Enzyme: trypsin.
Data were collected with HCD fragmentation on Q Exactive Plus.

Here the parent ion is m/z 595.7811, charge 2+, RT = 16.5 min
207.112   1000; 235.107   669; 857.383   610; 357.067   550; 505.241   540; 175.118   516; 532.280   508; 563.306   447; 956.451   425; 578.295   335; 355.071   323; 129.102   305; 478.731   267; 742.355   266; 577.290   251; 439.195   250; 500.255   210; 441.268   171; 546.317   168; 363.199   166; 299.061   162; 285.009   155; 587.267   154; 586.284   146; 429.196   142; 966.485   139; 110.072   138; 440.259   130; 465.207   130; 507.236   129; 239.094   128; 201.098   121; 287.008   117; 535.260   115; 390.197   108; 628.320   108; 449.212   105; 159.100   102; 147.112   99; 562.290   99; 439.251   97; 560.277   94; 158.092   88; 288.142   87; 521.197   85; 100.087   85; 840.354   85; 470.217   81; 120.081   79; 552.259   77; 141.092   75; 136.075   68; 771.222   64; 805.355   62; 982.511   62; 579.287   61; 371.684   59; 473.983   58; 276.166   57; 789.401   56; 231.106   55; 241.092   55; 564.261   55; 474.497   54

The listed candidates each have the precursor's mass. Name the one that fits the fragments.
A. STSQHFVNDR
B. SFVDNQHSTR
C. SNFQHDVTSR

Answer B: SFVDNQHSTR.

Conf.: 99%
Identified fragments: 110.072 = imm H, 120.081 = imm F, 158.092 = y1-NH3, 175.118 = y1, 207.112 = a2, 235.107 = b2, 276.166 = y2, 363.199 = y3, 371.684 = y6 2+, 429.196 = y7 2+, 470.217 = y8-NH3 2+, 478.731 = y8 2+, 500.255 = y4, 552.259 = y9 2+, 587.267 = precursor-NH3 2+, 628.320 = y5, 742.355 = y6, 840.354 = y7-NH3, 857.383 = y7, 956.451 = y8